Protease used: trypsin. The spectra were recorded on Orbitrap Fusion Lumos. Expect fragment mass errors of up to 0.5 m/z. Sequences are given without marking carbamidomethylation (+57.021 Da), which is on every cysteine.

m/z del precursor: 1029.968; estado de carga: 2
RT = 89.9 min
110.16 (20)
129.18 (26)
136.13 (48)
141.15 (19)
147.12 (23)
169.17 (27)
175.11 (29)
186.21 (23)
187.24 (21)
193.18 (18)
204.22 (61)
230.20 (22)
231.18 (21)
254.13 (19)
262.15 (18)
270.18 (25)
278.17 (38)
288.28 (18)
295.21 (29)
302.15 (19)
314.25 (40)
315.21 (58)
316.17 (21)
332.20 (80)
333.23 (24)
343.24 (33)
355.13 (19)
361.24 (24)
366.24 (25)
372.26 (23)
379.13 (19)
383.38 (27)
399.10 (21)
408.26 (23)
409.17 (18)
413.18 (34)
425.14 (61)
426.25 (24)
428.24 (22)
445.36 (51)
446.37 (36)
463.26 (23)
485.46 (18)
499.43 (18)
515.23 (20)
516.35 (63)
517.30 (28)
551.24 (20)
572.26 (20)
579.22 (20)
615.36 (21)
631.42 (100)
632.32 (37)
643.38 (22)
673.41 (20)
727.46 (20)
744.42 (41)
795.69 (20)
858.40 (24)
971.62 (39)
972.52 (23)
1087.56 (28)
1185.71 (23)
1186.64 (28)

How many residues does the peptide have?
18 residues long.

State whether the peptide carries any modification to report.
Yes, namely oxidation on M3 and oxidation on M4.

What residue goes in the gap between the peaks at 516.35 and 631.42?
The gap is 115.07, which matches aspartate (D), residue mass 115.03.

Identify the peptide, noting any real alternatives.
YNM(+15.99)M(+15.99)ACAVDNLIDALQGK (confidence 99%)

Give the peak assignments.
631.42 = y6 | 332.20 = y3 | 516.35 = y5 | 425.14 = b3 | 204.22 = y2 | 315.21 = y3-NH3 | 445.36 = y4 | 744.42 = y7 | 314.25 = y3-H2O | 971.62 = y9 | 278.17 = b2 | 632.32 = y6 M+1 | 517.30 = y5 M+1 | 129.18 = y1-H2O | 426.25 = b3 M+1 | 972.52 = y9 M+1 | 186.21 = y2-H2O | 147.12 = y1 | 408.26 = b3-NH3 | 1185.71 = y11 | 643.38 = b5 | 615.36 = a5 | 572.26 = b4 | 727.46 = y7-NH3

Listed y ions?
y1, y2, y3, y4, y5, y6, y7, y9 and y11.

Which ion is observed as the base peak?
m/z 631.42, ion y6, the last 6 residues (DALQGK), charge 1+.

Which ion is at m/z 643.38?
For m/z 643.38, the assignment is b5: the first 5 residues (YNMMA), charge 1+.